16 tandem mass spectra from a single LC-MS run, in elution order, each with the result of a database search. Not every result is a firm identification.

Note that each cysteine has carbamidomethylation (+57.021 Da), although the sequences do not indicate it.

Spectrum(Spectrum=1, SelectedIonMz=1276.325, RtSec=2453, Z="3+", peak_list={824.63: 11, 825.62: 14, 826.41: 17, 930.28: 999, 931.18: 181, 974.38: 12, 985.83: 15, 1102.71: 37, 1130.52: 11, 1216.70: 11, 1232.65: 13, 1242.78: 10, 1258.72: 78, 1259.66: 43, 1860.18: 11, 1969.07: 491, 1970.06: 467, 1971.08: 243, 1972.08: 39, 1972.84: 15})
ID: QAGLNVEVVTAPTSLQAAFAAVALPWDDAQFVSSHSK isolated at M+1
ID confidence: tentative
Peak annotations:
b20 1969.07
b20 M+1 1970.06

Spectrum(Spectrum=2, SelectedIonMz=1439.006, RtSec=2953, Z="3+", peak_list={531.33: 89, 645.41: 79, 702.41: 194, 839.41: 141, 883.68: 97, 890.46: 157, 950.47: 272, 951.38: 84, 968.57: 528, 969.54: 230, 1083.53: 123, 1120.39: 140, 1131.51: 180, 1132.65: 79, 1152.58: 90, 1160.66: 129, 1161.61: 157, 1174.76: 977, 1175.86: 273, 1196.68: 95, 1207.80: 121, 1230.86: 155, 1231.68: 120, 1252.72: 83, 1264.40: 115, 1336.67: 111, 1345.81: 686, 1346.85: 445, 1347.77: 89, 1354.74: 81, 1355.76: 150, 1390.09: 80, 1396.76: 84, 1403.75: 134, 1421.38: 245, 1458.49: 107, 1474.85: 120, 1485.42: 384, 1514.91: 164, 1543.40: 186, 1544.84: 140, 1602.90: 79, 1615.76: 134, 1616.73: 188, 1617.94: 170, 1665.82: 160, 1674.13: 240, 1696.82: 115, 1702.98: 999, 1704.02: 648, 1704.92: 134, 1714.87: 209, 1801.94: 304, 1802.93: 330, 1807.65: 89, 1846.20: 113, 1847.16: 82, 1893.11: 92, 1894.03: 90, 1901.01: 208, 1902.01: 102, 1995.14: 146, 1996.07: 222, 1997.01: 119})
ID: GSTHQLHEQLVDGAASTFDKYQ[+0.9840]VSVTCSAIDEHGNPTGEK
ID confidence: doubtful
Close rivals: GSTHQLHEQLVDGAASTFDKYQVSVTCSAIDEHGNPTGEK isolated at M+1, doubtful; GSTHQLHEQ[+0.9840]LVDGAASTFDKYQVSVTCSAIDEHGNPTGEK, doubtful; GSTHQ[+0.9840]LHEQLVDGAASTFDKYQVSVTCSAIDEHGNPTGEK, doubtful
Deamidation and a 13C precursor both add about 1 Da.
Peak annotations, assuming the first:
b12 1345.81
y9 968.57
b12 M+1 1346.85
y17 M+1 1802.93
y17 1801.94
y9 M+1 969.54
b19 M+1 1996.07
y16 1714.87
y18 1901.01
y7 702.41
b30++ 1616.73
y29++ 1543.40
y14 1514.91
b8 890.46
b11 1230.86
b19 1995.14
y8 839.41
b15 1544.84
y15 1615.76
y10 1083.53
b11 M+1 1231.68
y16-H2O 1696.82
y13-H2O 1336.67
y18 M+1 1902.01
y11 1196.68
b35++ 1893.11
b33++ 1807.65
y5 531.33
y13 1354.74
b39+++ 1390.09
y6 645.41

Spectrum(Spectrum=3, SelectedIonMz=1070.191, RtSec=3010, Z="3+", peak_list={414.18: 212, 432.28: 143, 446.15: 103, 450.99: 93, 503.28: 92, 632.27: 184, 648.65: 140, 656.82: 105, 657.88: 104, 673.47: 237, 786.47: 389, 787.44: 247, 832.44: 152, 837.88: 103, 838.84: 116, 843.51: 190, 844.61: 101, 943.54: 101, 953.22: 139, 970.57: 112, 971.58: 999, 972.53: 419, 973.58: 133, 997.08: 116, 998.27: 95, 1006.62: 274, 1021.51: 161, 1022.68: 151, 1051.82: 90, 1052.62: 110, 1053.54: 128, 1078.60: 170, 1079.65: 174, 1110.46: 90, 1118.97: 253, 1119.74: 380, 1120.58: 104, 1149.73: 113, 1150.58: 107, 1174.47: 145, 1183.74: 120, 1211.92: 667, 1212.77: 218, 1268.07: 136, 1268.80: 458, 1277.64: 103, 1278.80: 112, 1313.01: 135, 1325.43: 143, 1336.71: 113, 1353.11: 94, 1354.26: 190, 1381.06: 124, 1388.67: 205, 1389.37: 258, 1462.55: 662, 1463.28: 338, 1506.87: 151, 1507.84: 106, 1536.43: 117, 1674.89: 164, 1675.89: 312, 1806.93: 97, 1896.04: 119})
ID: HFFAGLLGQPEAPGTGEADQVGQPGGAADTRR isolated at M+1
ID confidence: leaning
Close rivals: HFFAGLLGQ[+0.9840]PEAPGTGEADQVGQPGGAADTRR, doubtful
Deamidation and a 13C precursor both add about 1 Da.
Peak annotations, assuming the first:
b9 971.58
y25++ 1211.92
y30++ 1462.55
b9 M+1 972.53
b7 786.47
y23++ 1118.97
b7 M+1 787.44
b6 673.47
b29++ or y29++ 1388.67
b8 843.51
b15-NH3 1506.87
y3 or b3 432.28
y26++ 1268.07
b19 1896.04
y21-H2O++ 997.08
y20++ 970.57
b15-NH3 M+1 1507.84
b8 M+1 844.61
a9 943.54
y28++ 1353.11
y9++ 450.99
b4 503.28

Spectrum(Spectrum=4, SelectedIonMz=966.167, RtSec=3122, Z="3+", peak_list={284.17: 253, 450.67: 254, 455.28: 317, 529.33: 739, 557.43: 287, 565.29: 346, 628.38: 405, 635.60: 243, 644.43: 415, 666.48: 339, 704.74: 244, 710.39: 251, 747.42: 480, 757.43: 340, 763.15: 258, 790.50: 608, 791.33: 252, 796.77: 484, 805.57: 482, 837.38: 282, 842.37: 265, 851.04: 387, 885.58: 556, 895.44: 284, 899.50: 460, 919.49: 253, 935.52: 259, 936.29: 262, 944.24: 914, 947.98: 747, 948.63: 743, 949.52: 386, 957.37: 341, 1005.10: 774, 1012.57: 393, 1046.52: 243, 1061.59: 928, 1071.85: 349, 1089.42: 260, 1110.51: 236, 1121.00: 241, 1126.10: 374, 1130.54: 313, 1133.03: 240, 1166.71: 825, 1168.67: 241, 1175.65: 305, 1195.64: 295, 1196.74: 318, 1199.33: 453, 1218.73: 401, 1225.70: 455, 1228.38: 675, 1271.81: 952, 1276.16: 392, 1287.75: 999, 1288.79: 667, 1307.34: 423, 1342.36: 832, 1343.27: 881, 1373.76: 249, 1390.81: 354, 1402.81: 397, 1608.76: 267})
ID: LVAASGFEIGNHSSTHPDLATLSTQ[+0.9840]TLK
ID confidence: doubtful
Close rivals: LVAASGFEIGN[+0.9840]HSSTHPDLATLSTQTLK, doubtful
Too few site-determining ions to place the modification firmly.
Peak annotations, assuming the first:
y24++ 1271.81
y20++ 1061.59
y19++ 1005.10
y23++ 1228.38
y25++ 1307.34
b7-H2O 628.38
y16++ 851.04
y21++ 1126.10
b8-H2O 757.43
b12 1196.74
y26+++ 895.44
b16 1608.76
b3 284.17
y17++ 919.49
a12 1168.67
b22++ 1110.51

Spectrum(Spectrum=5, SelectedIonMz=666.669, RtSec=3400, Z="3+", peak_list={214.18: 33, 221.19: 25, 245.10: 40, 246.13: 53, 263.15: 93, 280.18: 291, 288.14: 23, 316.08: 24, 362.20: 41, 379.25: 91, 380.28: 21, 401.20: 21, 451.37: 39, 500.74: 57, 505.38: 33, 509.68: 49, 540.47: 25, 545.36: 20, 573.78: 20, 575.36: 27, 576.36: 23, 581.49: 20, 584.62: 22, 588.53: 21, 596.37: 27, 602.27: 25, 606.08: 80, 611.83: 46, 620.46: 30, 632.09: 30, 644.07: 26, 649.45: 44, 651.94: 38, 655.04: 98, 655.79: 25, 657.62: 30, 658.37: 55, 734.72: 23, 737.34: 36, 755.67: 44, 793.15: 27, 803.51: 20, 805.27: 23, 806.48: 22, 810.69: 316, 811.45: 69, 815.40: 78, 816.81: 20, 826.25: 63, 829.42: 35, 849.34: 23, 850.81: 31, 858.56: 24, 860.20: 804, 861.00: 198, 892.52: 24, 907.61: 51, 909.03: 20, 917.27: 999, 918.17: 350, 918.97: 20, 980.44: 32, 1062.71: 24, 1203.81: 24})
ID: LGAHLAPGTTVMHEGFVNF
ID confidence: confident
Peak annotations:
b18++ 917.27
b17++ 860.20
b16++ or y15++ 810.69
y2 280.18
y2-NH3 263.15
y3 or b4 379.25
a3 214.18
y8 980.44
b12++ 575.36
b13++ 644.07
y9++ 540.47
y7 849.34
b6-H2O 545.36

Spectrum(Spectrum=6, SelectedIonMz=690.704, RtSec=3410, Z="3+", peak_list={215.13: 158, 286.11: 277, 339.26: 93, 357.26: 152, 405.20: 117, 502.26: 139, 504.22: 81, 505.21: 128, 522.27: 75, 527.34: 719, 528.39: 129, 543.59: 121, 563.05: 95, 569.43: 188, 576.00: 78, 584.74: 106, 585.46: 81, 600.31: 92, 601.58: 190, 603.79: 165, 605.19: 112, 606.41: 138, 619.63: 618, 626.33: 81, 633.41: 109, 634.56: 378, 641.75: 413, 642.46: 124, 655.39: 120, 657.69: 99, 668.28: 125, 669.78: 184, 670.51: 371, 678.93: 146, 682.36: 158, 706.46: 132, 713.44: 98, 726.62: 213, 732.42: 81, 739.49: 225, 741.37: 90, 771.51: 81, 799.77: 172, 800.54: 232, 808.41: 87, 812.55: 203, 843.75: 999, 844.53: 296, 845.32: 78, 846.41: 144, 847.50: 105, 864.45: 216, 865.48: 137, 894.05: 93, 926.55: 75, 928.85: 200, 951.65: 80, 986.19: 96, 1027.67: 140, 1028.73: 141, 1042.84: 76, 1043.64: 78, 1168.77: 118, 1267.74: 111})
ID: VDAVSFLHDVSTGSKPVVGR
ID confidence: confident
Peak annotations:
y16++ 843.75
y5 527.34
y18+++ 619.63
b3 286.11
y14++ 726.62
y18++ 928.85
y12++ 601.58
y13++ 669.78
b2 215.13
y5 M+1 528.39
y6 655.39
y19++ 986.19
b7 732.42

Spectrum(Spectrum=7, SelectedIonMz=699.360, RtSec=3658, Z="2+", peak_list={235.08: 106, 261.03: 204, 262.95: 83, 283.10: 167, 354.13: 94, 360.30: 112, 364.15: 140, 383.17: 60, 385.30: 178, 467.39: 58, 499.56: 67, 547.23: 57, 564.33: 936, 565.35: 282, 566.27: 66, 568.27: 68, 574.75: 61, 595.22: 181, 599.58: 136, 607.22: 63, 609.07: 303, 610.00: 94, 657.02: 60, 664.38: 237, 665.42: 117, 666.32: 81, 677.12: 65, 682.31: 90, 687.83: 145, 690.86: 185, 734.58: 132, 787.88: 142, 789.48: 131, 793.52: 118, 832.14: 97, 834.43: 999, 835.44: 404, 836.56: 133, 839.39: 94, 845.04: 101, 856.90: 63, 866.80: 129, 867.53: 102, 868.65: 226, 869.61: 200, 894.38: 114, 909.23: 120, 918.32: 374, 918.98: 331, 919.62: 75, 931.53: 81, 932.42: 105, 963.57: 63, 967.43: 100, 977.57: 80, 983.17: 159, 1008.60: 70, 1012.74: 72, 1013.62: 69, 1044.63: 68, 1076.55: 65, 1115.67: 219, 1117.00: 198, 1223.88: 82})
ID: FKDICGLPLATY
ID confidence: confident
Peak annotations:
b7 834.43
y5 564.33
b7 M+1 835.44
b11++ 609.07
y5 M+1 565.35
b5 664.38
b10 1115.67
y2 283.10
y7 734.58
b5 M+1 665.42
y8 894.38
y3 354.13
b8 931.53
b9 1044.63
y4 467.39

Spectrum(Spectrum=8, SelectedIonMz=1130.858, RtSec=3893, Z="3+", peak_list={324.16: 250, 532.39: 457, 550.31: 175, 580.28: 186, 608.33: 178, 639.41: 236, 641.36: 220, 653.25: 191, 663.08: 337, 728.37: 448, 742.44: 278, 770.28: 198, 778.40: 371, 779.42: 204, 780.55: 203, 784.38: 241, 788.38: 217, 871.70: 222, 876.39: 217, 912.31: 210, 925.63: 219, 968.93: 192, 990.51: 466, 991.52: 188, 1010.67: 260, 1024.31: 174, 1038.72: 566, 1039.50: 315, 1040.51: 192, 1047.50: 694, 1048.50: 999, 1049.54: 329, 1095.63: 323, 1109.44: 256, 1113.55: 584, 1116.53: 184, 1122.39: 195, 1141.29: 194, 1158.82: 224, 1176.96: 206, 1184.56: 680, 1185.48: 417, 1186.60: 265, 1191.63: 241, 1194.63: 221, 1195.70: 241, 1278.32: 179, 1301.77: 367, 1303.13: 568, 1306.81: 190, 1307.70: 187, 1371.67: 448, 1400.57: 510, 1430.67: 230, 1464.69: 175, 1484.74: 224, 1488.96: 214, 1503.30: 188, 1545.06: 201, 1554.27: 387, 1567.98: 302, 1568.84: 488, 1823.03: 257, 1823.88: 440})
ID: none found

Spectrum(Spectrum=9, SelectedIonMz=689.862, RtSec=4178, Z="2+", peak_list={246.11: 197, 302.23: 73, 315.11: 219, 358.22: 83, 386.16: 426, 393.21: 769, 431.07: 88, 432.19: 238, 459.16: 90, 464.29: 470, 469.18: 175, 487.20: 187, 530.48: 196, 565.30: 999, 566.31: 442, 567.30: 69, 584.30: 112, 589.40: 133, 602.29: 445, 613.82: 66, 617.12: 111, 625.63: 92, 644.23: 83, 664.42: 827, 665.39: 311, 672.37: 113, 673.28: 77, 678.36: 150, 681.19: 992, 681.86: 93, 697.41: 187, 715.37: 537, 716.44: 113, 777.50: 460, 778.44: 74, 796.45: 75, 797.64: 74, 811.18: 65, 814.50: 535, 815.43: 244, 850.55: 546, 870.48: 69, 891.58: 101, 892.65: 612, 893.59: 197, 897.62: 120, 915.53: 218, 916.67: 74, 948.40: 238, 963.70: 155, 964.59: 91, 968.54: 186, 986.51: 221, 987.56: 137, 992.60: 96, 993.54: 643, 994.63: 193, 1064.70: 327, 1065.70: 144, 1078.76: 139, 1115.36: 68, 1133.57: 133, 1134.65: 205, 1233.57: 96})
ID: AGWATN[+0.9840]IVTAFAR
ID confidence: confident
Peak annotations:
y5 565.30
precursor-H2O++ 681.19
y6 664.42
y3 393.21
y9 993.54
y8 892.65
b7 715.37
b8 814.50
y4 464.29
y7 777.50
b6 602.29
y5 M+1 566.31
b4 386.16
y10 1064.70
y6 M+1 665.39
b8 M+1 815.43
b10 986.51
b3 315.11
b9 915.53
y2 246.11
y8 M+1 893.59
y9 M+1 994.63
b5 487.20
b7-H2O 697.41
b10-H2O 968.54
b5-H2O 469.18
y10 M+1 1065.70
b10 M+1 987.56
b11 1133.57
b7 M+1 716.44
b6-H2O 584.30
a4 358.22
b8-H2O 796.45
b9 M+1 916.67
y7 M+1 778.44

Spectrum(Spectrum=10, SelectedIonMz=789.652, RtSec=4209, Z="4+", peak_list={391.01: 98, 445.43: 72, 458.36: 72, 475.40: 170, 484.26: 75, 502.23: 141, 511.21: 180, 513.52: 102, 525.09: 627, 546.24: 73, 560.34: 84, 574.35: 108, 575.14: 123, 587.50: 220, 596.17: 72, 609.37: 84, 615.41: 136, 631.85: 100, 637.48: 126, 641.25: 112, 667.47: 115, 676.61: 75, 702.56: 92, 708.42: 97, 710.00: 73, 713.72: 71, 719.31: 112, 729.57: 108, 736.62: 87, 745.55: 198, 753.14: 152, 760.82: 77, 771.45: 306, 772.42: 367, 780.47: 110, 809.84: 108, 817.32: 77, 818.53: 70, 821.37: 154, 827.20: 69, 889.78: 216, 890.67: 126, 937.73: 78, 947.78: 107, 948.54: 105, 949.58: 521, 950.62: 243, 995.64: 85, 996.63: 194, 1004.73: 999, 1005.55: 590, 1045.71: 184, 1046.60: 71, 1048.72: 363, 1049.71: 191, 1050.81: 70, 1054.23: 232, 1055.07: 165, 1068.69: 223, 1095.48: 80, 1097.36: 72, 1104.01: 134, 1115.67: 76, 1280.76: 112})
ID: STVLHVALQVVNDCNTMFTPFLPHSAQK isolated at M+1
ID confidence: tentative
Close rivals: STVLHVALQVVN[+0.9840]DCNTMFTPFLPHSAQK, doubtful; STVLHVALQVVNDCN[+0.9840]TMFTPFLPHSAQK, doubtful
Deamidation and a 13C precursor both add about 1 Da.
Peak annotations, assuming the first:
y17++ 1004.73
b10++ 525.09
b9 949.58
b10 1048.72
b9 M+1 950.62
y18++ 1054.23
b10 M+1 1049.71
b9++ 475.40
b8 821.37
y13++ 753.14
y19++ 1104.01
b6 637.48
y6 667.47
y7 780.47
b11++ 574.35
y14++ 809.84
y16++ 947.78
y7++ 391.01
b7 708.42
y12++ 702.56

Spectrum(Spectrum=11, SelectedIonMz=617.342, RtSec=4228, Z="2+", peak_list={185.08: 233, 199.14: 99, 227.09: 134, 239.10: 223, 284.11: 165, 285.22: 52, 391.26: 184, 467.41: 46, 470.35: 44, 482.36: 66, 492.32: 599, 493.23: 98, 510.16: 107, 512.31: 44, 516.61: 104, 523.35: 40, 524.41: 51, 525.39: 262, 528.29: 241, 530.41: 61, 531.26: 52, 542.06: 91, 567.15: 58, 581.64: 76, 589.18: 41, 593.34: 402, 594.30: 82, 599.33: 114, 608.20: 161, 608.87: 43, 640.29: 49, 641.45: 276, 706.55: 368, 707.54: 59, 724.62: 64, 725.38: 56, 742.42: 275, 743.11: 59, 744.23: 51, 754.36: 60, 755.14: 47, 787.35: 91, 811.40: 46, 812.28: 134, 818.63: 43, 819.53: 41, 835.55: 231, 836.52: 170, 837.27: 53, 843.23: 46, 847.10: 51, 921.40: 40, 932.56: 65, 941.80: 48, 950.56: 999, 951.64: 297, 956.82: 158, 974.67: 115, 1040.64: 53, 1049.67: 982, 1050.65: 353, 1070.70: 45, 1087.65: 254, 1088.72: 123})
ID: ALVN[+0.9840]ELTTMLK
ID confidence: fairly confident
Peak annotations:
y8 950.56
y9 1049.67
y4 492.32
y5 593.34
y6 706.55
y9 M+1 1050.65
y8 M+1 951.64
b6 641.45
b7 742.42
y9++ 525.39
b10 1087.65
b5 528.29
b2 185.08
y7 835.55
y3 391.26
b3 284.11
precursor-H2O++ 608.20
b10 M+1 1088.72
b9 974.67
y4 M+1 493.23
y5 M+1 594.30
y8-H2O 932.56
y6 M+1 707.54
b10-NH3 1070.70

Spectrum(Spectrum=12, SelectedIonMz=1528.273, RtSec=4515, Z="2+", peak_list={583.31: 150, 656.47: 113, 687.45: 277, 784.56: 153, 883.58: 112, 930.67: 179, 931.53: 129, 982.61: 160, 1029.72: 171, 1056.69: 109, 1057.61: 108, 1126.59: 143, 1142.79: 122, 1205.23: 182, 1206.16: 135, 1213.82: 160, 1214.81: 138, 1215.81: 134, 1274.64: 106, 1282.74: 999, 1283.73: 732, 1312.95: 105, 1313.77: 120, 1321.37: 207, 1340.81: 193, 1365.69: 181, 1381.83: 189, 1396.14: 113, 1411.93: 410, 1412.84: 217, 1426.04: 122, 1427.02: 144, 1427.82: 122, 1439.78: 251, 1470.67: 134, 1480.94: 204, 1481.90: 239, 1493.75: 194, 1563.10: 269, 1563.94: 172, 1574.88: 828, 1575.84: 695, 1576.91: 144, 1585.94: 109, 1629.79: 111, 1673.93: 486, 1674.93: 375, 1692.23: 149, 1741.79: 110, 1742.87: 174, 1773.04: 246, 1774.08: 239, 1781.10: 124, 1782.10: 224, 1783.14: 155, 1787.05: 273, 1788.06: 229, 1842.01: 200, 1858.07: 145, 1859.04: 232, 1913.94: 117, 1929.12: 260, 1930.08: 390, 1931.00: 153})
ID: DALDKLQLNDAALVYEPETSTALGFGFR isolated at M+1
ID confidence: leaning
Close rivals: DALDKLQLN[+0.9840]DAALVYEPETSTALGFGFR, doubtful
Deamidation and a 13C precursor both add about 1 Da.
Peak annotations, assuming the first:
y12 1282.74
y14 1574.88
y12 M+1 1283.73
y14 M+1 1575.84
y15 1673.93
y13 1411.93
y15 M+1 1674.93
y16 1787.05
y18 1929.12
b16 1773.04
b16 M+1 1774.08
y16 M+1 1788.06
y13 M+1 1412.84
b14 1480.94
b13 1381.83
b7 784.56
y5 583.31
y17 1858.07
b10 1126.59
y27++ 1470.67
b6 656.47
y10 1056.69

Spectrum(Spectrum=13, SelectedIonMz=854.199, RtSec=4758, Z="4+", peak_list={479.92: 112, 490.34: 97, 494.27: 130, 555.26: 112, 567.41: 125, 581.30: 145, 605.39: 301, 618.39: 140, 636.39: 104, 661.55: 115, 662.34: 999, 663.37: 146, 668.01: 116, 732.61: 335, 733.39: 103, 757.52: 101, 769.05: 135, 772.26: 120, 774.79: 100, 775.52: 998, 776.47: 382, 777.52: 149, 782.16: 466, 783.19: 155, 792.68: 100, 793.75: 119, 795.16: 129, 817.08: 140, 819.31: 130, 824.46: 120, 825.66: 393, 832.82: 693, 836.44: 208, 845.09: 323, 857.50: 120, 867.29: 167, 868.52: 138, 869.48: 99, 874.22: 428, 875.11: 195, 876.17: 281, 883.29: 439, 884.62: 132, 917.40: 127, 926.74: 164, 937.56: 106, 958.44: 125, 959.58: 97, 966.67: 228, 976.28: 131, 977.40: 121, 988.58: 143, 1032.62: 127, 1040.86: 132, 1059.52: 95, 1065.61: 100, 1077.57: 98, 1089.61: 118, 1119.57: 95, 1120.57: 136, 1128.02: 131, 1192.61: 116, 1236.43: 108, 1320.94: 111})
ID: KANPGLLEPLMAVEVTTPEDYLGTVIGDLN[+0.9840]SR
ID confidence: tentative
Close rivals: KANPGLLEPLMAVEVTTPEDYLGTVIGDIN[+0.9840]SR, tentative
I/L variants: identical fragment masses.
Peak annotations, assuming the first:
y6 662.34
y7 775.52
b16++ 832.82
b15++ 782.16
b17++ 883.29
y8 or b17-H2O++ 874.22
y15++ 825.66
y7 M+1 776.47
b14++ 732.61
y5 605.39
y16++ 876.17
y17++ 926.74
y6 M+1 663.37
b6 581.30
b12++ 618.39
y19++ 1040.86
y18++ 976.28
y10 1032.62
y8-NH3 857.50
b13++ 668.01
y4 490.34

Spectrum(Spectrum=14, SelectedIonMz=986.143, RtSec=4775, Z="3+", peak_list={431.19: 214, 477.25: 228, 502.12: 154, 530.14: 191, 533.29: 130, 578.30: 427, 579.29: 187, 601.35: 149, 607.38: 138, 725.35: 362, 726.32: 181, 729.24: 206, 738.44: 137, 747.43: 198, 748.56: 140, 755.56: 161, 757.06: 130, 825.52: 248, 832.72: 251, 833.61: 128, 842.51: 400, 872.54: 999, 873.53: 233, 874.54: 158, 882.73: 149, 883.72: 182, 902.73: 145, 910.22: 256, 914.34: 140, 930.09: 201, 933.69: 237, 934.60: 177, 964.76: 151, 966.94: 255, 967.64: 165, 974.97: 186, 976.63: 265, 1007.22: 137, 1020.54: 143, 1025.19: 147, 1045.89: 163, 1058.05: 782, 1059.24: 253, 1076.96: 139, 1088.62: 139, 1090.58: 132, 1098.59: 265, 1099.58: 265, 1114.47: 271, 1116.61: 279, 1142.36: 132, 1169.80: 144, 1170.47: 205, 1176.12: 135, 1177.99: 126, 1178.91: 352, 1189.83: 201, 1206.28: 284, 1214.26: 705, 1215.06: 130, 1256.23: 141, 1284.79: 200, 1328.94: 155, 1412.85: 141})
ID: ADDEVAQLFTTTN[+0.9840]HQWILFFTNMGR
ID confidence: leaning
Close rivals: ADDEVAQLFTTTNHQ[+0.9840]WILFFTNMGR, doubtful
Too few site-determining ions to place the modification firmly.
Peak annotations, assuming the first:
y7 872.54
y17++ 1058.05
y20++ 1214.26
y5 578.30
b8 842.51
y6 725.35
y19++ 1178.91
b19++ 1116.61
y9 1098.59
y7 M+1 873.53
y4 477.25
b4 431.19
b7 729.24
b16++ 930.09
y10 1284.79
b5 530.14
y5 M+1 579.29
y14++ 883.72
y6 M+1 726.32
b6 601.35
y11 1412.85
b10 1090.58

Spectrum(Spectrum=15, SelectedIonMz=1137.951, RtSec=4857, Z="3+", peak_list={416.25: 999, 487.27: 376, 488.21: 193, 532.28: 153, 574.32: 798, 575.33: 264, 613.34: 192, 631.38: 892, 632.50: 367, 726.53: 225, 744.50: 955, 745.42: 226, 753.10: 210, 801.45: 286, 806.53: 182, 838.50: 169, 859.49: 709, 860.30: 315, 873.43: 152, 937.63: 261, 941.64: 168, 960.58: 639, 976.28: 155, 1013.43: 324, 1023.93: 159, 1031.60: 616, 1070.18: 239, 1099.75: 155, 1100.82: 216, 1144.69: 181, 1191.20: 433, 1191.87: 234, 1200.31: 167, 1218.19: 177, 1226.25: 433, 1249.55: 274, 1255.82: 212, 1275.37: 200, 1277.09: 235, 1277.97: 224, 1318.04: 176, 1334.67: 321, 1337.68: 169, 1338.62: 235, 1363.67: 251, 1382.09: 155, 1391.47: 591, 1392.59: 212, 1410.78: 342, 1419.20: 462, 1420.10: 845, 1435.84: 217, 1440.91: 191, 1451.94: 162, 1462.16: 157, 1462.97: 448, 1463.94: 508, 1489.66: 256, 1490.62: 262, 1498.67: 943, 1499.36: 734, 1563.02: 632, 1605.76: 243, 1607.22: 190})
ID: SVIVAPGNDHEPIALALLAGAEQ[+0.9840]LATDLGSAQLR
ID confidence: tentative
Close rivals: SVIVAPGNDHEPIALALLAGAEQLATDLGSAQLR isolated at M+1, doubtful
Deamidation and a 13C precursor both add about 1 Da.
Peak annotations, assuming the first:
y3 416.25
y7 744.50
b31++ 1498.67
y6 631.38
b29++ 1420.10
y5 574.32
y8 859.49
y9 960.58
b32++ 1563.02
y10 1031.60
b28++ 1391.47
b24++ 1191.20
y4 487.27
y6 M+1 632.50
b29-H2O++ 1410.78
b27++ 1334.67
y8 M+1 860.30
y16++ 801.45
y5 M+1 575.33
b22++ 1070.18
b26++ 1277.09
y7 M+1 745.42
y7-H2O 726.53
y6-H2O 613.34
y11 1144.69
y26++ 1337.68

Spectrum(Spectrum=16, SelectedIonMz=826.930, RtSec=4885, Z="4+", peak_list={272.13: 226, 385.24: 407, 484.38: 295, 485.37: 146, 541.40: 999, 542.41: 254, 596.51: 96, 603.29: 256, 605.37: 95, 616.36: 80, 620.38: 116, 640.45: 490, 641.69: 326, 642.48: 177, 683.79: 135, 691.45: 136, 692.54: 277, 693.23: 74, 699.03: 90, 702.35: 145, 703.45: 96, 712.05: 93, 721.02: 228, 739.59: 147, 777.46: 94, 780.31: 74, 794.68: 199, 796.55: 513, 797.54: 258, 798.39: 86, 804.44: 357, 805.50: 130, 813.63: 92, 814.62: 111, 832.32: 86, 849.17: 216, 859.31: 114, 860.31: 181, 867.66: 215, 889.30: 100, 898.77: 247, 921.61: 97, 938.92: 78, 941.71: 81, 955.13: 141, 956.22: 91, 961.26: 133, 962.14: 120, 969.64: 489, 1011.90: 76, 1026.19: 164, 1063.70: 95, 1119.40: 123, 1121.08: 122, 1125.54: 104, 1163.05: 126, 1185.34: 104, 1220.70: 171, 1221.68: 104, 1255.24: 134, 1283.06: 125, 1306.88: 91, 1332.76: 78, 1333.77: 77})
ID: TTAFLATAKDEAYGFEYMEALLAGVVGVLPR isolated at M+1
ID confidence: confident
Peak annotations:
y5 541.40
y8 796.55
y6 640.45
y3 385.24
y4 484.38
b13++ 692.54
y8 M+1 797.54
y5 M+1 542.41
b14++ 721.02
y2 272.13
y9 867.66
y15++ or b15++ 794.68
b12 1220.70
y7 739.59
y18++ 961.26
b24++ 1283.06
y16++ or b16++ 859.31
b12 M+1 1221.68
b6 605.37
b8 777.46
b25++ 1332.76

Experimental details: The sample comes from Cutibacterium granulosum DSM 20700. Digestion protease: trypsin. Mass spectrometer Orbitrap Fusion Lumos, fragmentation CID. The fragment scans are low resolution (about ±0.5 m/z).